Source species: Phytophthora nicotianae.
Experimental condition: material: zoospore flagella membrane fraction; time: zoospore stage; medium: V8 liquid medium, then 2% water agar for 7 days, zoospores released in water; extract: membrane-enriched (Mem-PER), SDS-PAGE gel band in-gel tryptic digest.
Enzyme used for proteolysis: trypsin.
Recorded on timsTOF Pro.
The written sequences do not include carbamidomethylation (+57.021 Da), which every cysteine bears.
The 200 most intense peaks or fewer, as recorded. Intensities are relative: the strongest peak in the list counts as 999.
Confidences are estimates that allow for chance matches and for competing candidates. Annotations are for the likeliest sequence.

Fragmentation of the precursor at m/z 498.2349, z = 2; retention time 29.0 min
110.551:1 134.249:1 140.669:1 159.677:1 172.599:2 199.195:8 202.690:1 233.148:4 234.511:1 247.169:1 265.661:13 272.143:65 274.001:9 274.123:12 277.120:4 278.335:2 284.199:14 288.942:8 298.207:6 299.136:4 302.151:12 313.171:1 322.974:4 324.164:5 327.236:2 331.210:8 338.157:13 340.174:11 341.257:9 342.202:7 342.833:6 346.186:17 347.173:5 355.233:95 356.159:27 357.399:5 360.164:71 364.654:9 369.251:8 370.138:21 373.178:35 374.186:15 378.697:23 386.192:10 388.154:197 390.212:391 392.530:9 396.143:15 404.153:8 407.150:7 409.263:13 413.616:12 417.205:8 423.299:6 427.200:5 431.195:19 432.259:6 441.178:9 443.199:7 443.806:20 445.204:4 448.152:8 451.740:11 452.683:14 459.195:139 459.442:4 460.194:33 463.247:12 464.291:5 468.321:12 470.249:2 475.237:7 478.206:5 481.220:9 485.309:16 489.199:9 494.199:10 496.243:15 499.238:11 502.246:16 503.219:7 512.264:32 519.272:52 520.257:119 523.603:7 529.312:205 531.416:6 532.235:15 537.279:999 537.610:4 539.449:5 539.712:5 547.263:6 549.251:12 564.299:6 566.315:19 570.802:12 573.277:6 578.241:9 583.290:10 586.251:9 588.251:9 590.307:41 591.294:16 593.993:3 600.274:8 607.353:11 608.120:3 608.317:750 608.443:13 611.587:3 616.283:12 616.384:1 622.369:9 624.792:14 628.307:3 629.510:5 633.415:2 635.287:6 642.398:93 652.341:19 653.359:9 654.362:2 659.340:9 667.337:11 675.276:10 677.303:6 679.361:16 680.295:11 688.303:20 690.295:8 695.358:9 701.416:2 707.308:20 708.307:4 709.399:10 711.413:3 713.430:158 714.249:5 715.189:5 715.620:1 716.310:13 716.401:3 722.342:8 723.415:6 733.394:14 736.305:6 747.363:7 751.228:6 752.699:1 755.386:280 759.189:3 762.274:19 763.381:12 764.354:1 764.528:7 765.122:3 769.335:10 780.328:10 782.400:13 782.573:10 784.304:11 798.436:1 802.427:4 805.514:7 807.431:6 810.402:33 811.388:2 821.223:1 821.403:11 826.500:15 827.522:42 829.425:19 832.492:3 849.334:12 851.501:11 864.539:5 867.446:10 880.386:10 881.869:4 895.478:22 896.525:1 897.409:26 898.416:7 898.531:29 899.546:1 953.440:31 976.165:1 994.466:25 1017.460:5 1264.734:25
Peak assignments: y4+ = 537.279, y5+ = 608.317, y3+ = 390.212, y6+ = 755.386, b3+ = 388.154, b4+ = 459.195, y4-NH3+ = 520.257, a3+ = 360.164, y4-H2O+ = 519.272, y5-H2O+ = 590.307, y3-NH3+ = 373.178, b4+ 13C = 460.194, b3-H2O+ = 370.138, b6+ = 707.308, a4+ = 431.195, y5-NH3+ = 591.294, b5-H2O+ = 588.251, b4-H2O+ = 441.178, b6-NH3+ = 690.295, b6+ 13C = 708.307, EF internal = 277.120
Shortlist: {"(-17.03)-QEFAFTNR": "confident"}
Modified residues: cyclisation to pyroglutamate on the N-terminus | Formula: C45H62N12O14 | Error: +4.4 ppm | Share of listed intensity explained: 60% | Observed mass: 994.455 Da | Order not shown by the fragments: Q1-E2, N7-R8